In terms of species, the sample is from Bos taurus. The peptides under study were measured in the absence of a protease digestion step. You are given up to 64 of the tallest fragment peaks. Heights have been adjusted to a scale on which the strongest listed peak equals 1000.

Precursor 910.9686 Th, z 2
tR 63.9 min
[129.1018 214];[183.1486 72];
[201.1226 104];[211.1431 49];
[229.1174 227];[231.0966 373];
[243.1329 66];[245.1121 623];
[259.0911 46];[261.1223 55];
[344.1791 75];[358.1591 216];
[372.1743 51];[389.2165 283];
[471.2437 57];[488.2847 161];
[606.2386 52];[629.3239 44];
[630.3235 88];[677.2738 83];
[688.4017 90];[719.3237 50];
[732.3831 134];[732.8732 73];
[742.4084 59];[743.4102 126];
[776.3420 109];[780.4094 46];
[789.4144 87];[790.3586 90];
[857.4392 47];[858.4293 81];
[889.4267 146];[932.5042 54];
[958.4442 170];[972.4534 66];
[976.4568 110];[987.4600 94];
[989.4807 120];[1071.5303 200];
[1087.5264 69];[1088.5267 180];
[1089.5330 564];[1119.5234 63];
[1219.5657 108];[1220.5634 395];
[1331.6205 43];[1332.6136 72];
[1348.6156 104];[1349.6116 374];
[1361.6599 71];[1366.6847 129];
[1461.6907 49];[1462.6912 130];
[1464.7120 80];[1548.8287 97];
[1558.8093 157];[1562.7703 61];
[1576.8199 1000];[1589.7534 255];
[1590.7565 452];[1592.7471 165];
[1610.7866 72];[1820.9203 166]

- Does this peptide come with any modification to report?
  No, none.

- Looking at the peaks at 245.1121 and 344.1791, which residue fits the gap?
  Peak-to-peak difference 99.0670; matches valine (V), residue mass 99.0684.

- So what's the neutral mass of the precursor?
  With 1.00728 as the proton mass, (m/z − 1.00728) × 2 = 1819.923 Da.

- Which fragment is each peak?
  y2: 245.1121
y3: 344.1791
y6: 732.3831
y8: 932.5042
y14: 1610.7866
b2: 211.1431
b6: 719.3237
b7: 790.3586
b8: 889.4267
b9: 976.4568
b10: 1089.5330
b14: 1576.8199
b9-H2O: 958.4442
b10-H2O: 1071.5303
b14-H2O: 1558.8093
a2: 183.1486
a14: 1548.8287
precursor: 1820.9203
PYK internal: 389.2165
PYKV internal: 488.2847
PSYEE internal: 606.2386
PSYEEA internal: 677.2738

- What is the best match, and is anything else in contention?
  LPSYEEAVSLPYKVPE, 98%
Likely co-fragmented peptide: VEELEMTEDIRLEPD/2 at m/z 909.43, with b2 229.1174, y2 231.0966, b3 358.1591, b4 471.2437, y5 629.3239, y6 742.4084, y9 1087.5264